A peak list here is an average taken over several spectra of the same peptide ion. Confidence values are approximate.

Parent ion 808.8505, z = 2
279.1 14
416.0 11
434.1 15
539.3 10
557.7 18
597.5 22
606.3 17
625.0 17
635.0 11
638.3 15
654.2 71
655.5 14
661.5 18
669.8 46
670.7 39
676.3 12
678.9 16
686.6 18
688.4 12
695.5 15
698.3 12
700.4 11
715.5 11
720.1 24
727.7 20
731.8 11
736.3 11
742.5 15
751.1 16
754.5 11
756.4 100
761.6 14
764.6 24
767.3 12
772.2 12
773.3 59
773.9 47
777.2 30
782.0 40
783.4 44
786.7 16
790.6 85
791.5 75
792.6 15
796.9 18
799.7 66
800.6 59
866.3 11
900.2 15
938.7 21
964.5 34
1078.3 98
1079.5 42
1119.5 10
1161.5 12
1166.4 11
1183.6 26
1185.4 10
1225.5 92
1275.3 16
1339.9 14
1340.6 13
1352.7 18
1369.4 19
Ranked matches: {"YDIFNM[+15.9949]YGYGETK": "very high, 99%"}
Formula: C74H101N15O24S; Explained intensity: 34%; Stretches of unproven order: M6-Y7, G10-E11, T12-K13
Fragment assignments:
279.1,b2
434.1,y4
539.3,b4
597.5,y5
654.2,y6
669.8,y11++
727.7,y12++
799.7,parent-H2O++
964.5,y8
1078.3,y9
1079.5,y9 isotope
1166.4,b9-NH3
1183.6,b9
1225.5,y10
1369.4,b11

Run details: The sample is from Schizosaccharomyces pombe. Which fragmentation method? CID. Fragment m/z values are accurate only to about 0.5.